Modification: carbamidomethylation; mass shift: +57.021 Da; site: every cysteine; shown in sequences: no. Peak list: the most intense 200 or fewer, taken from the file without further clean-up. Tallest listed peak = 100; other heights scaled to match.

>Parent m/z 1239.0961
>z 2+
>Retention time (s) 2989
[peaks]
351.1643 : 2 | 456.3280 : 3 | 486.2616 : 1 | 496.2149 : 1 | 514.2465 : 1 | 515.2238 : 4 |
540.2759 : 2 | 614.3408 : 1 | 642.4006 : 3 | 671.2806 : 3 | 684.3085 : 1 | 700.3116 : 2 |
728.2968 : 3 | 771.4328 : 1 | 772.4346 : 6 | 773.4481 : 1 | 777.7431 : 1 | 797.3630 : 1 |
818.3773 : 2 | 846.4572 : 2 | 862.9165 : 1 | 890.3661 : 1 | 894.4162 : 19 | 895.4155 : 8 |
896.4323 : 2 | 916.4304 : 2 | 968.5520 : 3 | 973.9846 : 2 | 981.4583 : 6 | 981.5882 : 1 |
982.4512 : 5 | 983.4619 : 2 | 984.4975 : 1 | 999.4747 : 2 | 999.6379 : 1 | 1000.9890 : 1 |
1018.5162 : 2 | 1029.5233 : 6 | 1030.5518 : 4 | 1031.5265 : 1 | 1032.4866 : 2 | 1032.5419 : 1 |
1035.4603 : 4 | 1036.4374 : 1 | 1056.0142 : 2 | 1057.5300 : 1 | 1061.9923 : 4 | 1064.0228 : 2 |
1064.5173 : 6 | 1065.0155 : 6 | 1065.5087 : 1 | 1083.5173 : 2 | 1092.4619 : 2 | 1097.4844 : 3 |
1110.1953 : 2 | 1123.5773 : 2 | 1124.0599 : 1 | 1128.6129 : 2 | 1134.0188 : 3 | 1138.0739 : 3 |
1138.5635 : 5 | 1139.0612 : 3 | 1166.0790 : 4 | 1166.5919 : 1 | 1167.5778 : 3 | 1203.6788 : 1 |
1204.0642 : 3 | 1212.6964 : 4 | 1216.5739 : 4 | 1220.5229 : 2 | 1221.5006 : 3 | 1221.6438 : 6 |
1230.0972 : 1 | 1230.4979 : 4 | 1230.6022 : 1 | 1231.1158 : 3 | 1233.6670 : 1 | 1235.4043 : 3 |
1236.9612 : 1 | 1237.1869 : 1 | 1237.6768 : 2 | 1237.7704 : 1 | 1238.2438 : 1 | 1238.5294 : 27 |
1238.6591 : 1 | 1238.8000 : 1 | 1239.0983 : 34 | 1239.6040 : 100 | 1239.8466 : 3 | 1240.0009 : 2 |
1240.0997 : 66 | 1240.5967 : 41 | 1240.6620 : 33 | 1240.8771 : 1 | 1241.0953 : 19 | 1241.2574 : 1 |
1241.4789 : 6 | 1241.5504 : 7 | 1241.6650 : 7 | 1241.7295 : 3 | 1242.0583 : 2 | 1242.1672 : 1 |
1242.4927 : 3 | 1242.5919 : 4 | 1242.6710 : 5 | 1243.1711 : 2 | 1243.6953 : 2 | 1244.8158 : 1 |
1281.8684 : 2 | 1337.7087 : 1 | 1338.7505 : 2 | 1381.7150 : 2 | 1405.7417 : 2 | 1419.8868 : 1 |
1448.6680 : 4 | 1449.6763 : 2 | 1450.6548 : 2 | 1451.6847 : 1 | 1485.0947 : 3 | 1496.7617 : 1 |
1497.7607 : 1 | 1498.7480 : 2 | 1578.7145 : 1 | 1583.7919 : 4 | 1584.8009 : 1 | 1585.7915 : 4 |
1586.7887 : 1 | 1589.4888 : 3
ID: LKTIWEEEPIPCSPPWYFGQ (strong, 90%)
Modified residues: only the fixed ones | Calculated monoisotopic mass: 2476.1773 Da | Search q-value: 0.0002 | Residues the ladder does not order: L1-I4, P9-C12, W16-Y17, F18-G19
Peak labels:
351.16,y3
456.33,b4
642.40,b5
700.31,y5
771.43,b6
797.36,y6
894.42,y7
895.42,y7 M+1
973.98,b16-NH3++
981.46,y8
1029.52,b8
1064.02,b17++
1166.08,b19++
1220.52,y10-H2O
1221.50,y10-NH3
1221.64,b10-H2O
1230.10,precursor-H2O++
1230.60,precursor-H2O++ M+1
1239.10,precursor++
1448.67,y12
1449.68,y12 M+1
1496.76,b12
1497.76,b12 M+1
1583.79,b13
1584.80,b13 M+1

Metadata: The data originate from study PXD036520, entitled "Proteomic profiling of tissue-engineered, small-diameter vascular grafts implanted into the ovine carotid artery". Organism of origin: Ovis aries. Proteins were proteolysed with trypsin. Instrument | timsTOF Pro.